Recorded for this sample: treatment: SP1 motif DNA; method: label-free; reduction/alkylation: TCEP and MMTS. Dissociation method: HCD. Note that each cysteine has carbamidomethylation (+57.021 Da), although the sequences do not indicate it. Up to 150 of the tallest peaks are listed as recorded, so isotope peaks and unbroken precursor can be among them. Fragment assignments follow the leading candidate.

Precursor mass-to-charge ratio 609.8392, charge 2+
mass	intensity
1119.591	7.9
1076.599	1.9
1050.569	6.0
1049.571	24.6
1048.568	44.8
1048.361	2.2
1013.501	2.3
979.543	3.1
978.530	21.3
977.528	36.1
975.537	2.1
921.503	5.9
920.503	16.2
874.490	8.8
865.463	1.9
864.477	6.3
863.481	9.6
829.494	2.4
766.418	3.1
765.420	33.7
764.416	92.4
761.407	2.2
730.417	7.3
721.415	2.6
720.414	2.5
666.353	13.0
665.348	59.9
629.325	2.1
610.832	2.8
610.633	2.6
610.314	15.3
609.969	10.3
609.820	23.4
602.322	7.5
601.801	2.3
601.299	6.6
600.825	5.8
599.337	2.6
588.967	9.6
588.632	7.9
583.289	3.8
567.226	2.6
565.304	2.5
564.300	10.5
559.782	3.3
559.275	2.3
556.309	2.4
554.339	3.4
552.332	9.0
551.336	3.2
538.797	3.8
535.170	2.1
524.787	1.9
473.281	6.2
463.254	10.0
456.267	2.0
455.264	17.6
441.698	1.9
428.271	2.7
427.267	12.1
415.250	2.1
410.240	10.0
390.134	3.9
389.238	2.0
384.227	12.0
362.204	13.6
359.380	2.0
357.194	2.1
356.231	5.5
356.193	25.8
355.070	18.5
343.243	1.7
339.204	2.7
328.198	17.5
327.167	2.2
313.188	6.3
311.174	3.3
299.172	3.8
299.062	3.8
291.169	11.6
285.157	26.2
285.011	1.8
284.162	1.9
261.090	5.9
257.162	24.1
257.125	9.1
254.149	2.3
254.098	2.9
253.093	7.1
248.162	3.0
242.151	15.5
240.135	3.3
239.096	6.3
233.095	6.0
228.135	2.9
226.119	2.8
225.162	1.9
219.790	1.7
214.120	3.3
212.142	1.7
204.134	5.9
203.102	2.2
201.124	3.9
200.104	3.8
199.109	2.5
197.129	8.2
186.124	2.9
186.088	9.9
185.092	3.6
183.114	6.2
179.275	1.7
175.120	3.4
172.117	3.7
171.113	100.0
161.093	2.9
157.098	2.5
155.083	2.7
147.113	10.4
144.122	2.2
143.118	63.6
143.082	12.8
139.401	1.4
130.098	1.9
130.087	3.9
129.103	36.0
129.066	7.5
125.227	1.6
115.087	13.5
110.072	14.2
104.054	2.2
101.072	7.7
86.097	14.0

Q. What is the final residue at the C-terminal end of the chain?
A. Lysine, symbol K.

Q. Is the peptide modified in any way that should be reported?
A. No modifications to list.

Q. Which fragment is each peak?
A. y(1)+ +K at 147.113, y(2)+ +G at 204.134, y(3)+ +S at 291.169, y(4)+ +A at 362.204, y(5)+ +T at 463.254, y(6)+ +T at 564.300, y(7)+ +T at 665.348, y(8)+ +V at 764.416, y(9)+ +V at 863.481, y(10)+ +G at 920.503, y(11)+ +G at 977.528, y(12)+ +A at 1048.568, y(12)++ at 524.787, b(2)+ +VA at 171.113, b(3)+ +A at 242.151, b(4)+ +G at 299.172, b(5)+ +G at 356.193, b(6)+ +V at 455.264, y(1)-H2O+ at 129.103, y(1)-NH3+ at 130.087, y(2)-H2O+ at 186.124, a(2)+ at 143.118, a(5)+ at 328.198, a(6)+ at 427.267, int AG-CO at 101.072, int AA-CO at 115.087, int AG at 129.066, int AA at 143.082, int GV at 157.098, int VT-H2O at 183.114, int TT-H2O at 185.092, int AGG at 186.088, int AAG at 200.104, int VT at 201.124, int TT at 203.102, int GGV at 214.120, int AAGG at 257.125, int AGGV at 285.157, int GGVV at 313.188, a(2)+ isotope at 144.122, b(2)+ isotope at 172.117, b(5)+ isotope at 357.194, a(6)+ isotope at 428.271, b(6)+ isotope at 456.267, y(6)+ isotope at 565.304, y(7)+ isotope at 666.353, y(8)+ isotope at 765.420, y(8)+ 2nd isotope at 766.418, y(9)+ isotope at 864.477, y(10)+ isotope at 921.503, y(11)+ isotope at 978.530, y(12)+ isotope at 1049.571, y(12)+ 2nd isotope at 1050.569

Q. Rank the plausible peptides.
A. VAAGGVVTTTASGK
Assignment confidence: 99%
Alternative assignments: none found

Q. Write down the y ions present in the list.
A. y1, y2, y3, y4, y5, y6, y7, y8, y9, y10, y11 and y12.

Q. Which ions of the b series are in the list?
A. b2, b3, b4, b5 and b6.

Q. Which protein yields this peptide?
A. Myc-associated zinc finger protein (MAZ, P56270), residues 260 to 273.

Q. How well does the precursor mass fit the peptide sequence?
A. Calculated m/z: 609.8381; error: +1.9 ppm.